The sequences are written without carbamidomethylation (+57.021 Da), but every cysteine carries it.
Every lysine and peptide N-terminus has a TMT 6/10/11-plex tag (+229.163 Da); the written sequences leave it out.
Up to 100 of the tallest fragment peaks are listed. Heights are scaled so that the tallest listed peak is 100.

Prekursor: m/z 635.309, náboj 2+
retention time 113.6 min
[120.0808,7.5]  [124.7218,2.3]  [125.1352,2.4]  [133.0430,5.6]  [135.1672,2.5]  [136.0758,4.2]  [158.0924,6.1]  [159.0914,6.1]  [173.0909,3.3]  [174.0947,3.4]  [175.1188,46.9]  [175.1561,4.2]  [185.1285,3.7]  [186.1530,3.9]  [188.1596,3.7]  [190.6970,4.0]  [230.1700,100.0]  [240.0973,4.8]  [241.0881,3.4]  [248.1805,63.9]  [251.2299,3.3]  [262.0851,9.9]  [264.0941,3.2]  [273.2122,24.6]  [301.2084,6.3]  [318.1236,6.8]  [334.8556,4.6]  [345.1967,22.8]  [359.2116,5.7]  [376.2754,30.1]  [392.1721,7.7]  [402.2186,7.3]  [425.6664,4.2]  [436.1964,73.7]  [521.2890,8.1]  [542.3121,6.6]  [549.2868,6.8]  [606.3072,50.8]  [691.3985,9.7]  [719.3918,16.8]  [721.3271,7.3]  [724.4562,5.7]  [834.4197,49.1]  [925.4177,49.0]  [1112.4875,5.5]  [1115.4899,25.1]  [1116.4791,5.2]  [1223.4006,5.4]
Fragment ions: [(175.1188, "y1"), (436.1964, "y3"), (721.3271, "y6"), (925.4177, "y8"), (345.1967, "b1"), (402.2186, "b2"), (549.2868, "b3"), (606.3072, "b4"), (719.3918, "b5"), (834.4197, "b6"), (158.0924, "y1-NH3"), (318.1236, "y2-NH3"), (521.2890, "a3"), (691.3985, "a5"), (262.0851, "int TC"), (120.0808, "Imm-F"), (133.0430, "Imm-C(cam)"), (230.1700, "intact tag")]
Candidate peptides:
1. DGFGIDTCR (prob. 0.99)
Formula: C50[13C]4H85N14[15N]O18S; Theoretical neutral mass: 1268.6022 Da; Matched intensity: 65%; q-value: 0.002; Species: Homo sapiens; Neutral mass: 1268.603 Da; Order not shown by the fragments: T7-C8

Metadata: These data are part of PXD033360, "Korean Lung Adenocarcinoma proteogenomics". The specimen is from Homo sapiens. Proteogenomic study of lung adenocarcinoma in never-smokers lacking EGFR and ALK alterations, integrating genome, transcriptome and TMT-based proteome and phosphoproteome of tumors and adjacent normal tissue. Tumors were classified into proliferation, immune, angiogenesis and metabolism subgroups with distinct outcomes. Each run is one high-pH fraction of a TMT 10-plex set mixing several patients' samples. The enzyme used for digestion was trypsin. The instrument in this experiment was Q Exactive; ions were fragmented by HCD.